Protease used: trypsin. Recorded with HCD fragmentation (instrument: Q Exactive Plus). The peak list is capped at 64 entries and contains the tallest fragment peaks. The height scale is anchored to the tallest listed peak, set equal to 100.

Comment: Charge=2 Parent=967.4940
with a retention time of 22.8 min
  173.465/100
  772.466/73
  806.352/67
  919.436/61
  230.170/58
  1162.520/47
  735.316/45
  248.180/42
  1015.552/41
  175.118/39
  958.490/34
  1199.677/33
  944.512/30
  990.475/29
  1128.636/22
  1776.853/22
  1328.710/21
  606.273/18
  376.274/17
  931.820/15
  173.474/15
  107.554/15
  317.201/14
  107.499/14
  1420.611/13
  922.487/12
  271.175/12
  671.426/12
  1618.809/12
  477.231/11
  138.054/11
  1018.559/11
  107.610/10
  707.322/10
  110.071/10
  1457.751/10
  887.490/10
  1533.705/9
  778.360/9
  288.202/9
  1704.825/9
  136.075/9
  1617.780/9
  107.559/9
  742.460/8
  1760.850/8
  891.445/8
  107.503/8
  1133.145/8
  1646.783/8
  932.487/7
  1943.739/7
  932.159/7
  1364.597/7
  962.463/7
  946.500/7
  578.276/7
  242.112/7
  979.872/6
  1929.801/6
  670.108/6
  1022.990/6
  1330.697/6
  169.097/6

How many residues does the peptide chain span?
Residues: 16.

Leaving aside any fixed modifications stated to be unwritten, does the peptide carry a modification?
Yes: a TMT 6/10/11-plex tag on the N-terminus and carbamidomethylation on C2.

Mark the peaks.
ion	m/z
y1	175.12
y2	288.20
y7	772.47
y8	887.49
y9	944.51
y10	1015.55
y11	1128.64
y12	1199.68
y13	1328.71
y14	1457.75
y15	1617.78
b1	317.20
b2	477.23
b3	606.27
b4	735.32
b5	806.35
b6	919.44
b7	990.48
b9	1162.52
b12	1420.61
b13	1533.71
b14	1646.78
y2-NH3	271.18
a3	578.28
a4	707.32
a5	778.36
a6	891.45
precursor-H2O^2+	958.49
intact tag	230.17

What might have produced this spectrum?
#1 [+229.1629]-SC[+57.0215]EEAIAGDNSGLLLR (99%)

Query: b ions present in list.
b1, b2, b3, b4, b5, b6, b7, b9, b12, b13 and b14.

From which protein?
Elongation factor Tu (CTHT_0065730, G0SGB5, Chaetomium thermophilum), residues 310 to 325.

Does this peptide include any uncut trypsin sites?
None were missed.

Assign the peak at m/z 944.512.
The peak at m/z 944.512 is y9: the last 9 residues (GDNSGLLLR), charge 1+.